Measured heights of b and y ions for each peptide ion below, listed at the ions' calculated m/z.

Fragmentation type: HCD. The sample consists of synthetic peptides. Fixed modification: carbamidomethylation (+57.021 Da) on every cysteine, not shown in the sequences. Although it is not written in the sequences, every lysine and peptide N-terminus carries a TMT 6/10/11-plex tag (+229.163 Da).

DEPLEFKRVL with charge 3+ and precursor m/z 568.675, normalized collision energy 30
    615.892 100 (y8++)
    446.303 75 (y5++)
    474.240 54 (b2)
    680.414 49 (y9++)
    345.197 28 (b1)
    813.419 26 (b5)
    684.377 13 (b4)
    659.376 10 (b7++)
    571.292 9 (b3)
    231.170 4 (y2)
    510.824 4 (y6++)
    132.102 3 (y1)

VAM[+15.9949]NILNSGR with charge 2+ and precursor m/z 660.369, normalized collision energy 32
    329.239 100 (b1)
    175.119 41 (y1)
    400.276 39 (b2)
    774.438 34 (b5)
    991.499 32 (y9)
    773.426 26 (y7)
    661.354 24 (b4)
    887.522 21 (b6)
    546.299 18 (y5)
    319.172 13 (y3)
    433.215 13 (y4)
    547.311 13 (b3)
    232.140 12 (y2)
    659.383 12 (y6)
    1001.565 11 (b7)
    920.462 9 (y8)
    1145.619 7 (b9)
    1088.597 4 (b8)

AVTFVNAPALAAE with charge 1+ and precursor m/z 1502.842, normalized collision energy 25
    932.540 100 (b7)
    747.460 38 (b5)
    861.503 31 (b6)
    1213.714 24 (b10)
    1284.751 21 (b11)
    648.392 15 (b4)
    571.309 14 (y6)
    1355.788 13 (b12)
    1100.630 11 (b9)
    400.276 7 (b2)
    501.323 6 (b3)
    642.346 4 (y7)
    301.207 3 (b1)
    756.389 2 (y8)
    1029.593 2 (b8)
    1002.525 1 (y10)

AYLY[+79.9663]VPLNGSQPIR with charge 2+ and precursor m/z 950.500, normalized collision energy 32
    301.207 100 (b1)
    919.453 83 (b5)
    981.548 81 (y9)
    464.271 76 (b2)
    820.384 52 (b4)
    577.355 47 (b3)
    385.256 43 (y3)
    175.119 36 (y1)
    771.411 21 (y7)
    657.368 20 (y6)
    1080.616 18 (y10)
    1436.730 16 (y12)
    1323.646 12 (y11)
    1129.590 11 (b7)
    1599.793 11 (y13)
    513.314 9 (y4)
    600.346 8 (y5)
    1243.633 8 (b8)
    1515.745 4 (b11)
    884.495 3 (y8)
    288.203 2 (y2)
    1016.506 2 (b6)